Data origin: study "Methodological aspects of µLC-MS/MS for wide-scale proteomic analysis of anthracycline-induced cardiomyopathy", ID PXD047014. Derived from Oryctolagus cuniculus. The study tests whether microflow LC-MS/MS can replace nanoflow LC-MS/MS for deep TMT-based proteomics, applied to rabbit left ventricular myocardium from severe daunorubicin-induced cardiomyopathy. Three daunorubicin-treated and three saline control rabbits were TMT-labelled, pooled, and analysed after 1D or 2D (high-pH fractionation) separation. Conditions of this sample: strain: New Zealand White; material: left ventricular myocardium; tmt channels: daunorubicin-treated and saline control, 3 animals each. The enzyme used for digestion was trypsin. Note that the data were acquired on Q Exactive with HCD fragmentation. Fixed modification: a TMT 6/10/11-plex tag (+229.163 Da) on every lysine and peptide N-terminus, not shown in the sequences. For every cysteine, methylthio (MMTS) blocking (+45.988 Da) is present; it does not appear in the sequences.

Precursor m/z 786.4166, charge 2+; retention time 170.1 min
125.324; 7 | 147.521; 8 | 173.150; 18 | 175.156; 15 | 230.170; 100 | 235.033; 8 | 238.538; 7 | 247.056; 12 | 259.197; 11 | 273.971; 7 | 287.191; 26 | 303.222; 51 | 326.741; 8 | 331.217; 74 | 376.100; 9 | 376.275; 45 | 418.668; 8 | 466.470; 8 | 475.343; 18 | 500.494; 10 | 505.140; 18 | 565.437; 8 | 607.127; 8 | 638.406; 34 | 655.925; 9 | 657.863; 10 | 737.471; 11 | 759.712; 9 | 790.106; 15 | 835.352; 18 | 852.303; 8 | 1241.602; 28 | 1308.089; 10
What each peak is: 230.170 = tag ion | 247.056 = int. PC | 303.222 = a1 | 331.217 = b1 | 376.100 = int. PCE | 376.275 = y1 | 475.343 = y2 | 505.140 = int. PCEE | 638.406 = y3 | 737.471 = y4 | 835.352 = b5 | 1241.602 = y8
Top hit: TPCEEVYVK
ID confidence: high, 99%
Modifications: only the fixed ones | Mass error: +2.9 ppm | Matched intensity: 66% | Bond coverage: 5 of 8 | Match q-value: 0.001 | Taxon: Oryctolagus cuniculus | Observed mass: 1570.819 Da